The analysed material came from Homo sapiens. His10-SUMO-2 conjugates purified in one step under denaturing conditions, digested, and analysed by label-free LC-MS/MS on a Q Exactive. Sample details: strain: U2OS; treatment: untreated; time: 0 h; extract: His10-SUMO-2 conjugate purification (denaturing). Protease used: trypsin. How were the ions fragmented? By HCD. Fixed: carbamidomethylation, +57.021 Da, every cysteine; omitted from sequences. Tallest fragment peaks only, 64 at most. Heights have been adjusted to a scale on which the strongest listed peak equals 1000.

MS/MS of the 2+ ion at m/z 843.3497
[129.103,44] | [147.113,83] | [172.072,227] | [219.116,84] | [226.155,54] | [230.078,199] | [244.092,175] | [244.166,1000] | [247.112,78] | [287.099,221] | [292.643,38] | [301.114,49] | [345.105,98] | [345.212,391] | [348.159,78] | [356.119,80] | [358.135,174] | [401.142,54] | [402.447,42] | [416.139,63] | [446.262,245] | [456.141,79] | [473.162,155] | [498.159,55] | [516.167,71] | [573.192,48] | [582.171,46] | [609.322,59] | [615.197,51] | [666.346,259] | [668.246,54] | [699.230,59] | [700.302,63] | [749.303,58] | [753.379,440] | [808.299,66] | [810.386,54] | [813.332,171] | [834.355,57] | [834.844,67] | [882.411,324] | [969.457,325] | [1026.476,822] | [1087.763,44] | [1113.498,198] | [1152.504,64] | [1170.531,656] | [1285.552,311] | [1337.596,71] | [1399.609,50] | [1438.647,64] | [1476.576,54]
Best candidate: (+43.01)-GADNDGSGSESGYTTPK (high)
Modifications: carbamylation on the N-terminus
Molecular formula: C66H100N20O32
Monoisotopic mass: 1684.6813 Da
Share of listed intensity explained: 80%
Neutral mass: 1684.685 Da
Order taken from the database: G1-A2
Assignments: y1-H2O 129.10, y1 147.11, b2 172.07, y2-H2O 226.16, internal-DN 230.08, y2 244.17, b3 287.10, internal-ADN 301.11, internal-DND 345.11, y3 345.21, b4 401.14, internal-ADND 416.14, y4 446.26, b5-H2O 498.16, b5 516.17, b6 573.19, y5 609.32, y6 666.35, b8-H2O 699.23, y14++ 700.30, y15-NH3++ 749.30, y7 753.38, precursor-NH3++ 834.84, y8 882.41, y9 969.46, y10 1026.48, y11 1113.50, y12-H2O 1152.50, y12 1170.53, y13 1285.55, y14 1399.61